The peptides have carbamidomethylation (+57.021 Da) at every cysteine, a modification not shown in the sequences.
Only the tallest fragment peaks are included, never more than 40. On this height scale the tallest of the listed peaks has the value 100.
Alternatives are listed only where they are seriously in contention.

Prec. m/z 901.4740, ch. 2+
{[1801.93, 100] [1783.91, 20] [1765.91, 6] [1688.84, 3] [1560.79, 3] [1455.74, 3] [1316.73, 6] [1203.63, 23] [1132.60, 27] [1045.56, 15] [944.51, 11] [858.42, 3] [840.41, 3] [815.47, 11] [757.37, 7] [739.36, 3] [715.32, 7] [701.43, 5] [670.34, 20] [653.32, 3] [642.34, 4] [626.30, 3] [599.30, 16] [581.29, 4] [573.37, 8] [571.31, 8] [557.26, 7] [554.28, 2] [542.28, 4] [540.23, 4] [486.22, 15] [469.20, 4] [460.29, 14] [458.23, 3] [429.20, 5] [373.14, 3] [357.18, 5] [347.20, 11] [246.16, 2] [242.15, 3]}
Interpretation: LQDELASTENQILTAR
P(correct): 99%
Modified residues: none | Calculated mass: 1800.9218 Da | Precursor error: +6.5 ppm | Explained intensity: 86% | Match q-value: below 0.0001 | Order taken from the database: A15-R16
Fragment matches:
y2 246.16
y3 347.20
y4 460.29
y5 573.37
y6 701.43
y7 815.47
y8 944.51
y9 1045.56
y10 1132.60
y11 1203.63
y12 1316.73
y14 1560.79
y15 1688.84
b2 242.15
b3 357.18
b4 486.22
b5 599.30
b6 670.34
b7 757.37
b8 858.42
b13 1455.74
b4-NH3 469.20
b5-H2O 581.29
b6-NH3 653.32
b7-H2O 739.36
b8-H2O 840.41
a4 458.23
a5 571.31
parent 1801.93
internal QDE 373.14
internal DELA 429.20

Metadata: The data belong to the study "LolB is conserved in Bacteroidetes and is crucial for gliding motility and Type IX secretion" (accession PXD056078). The biological source of the sample is Flavobacterium johnsoniae. The protease here was trypsin. Data acquired on timsTOF Pro.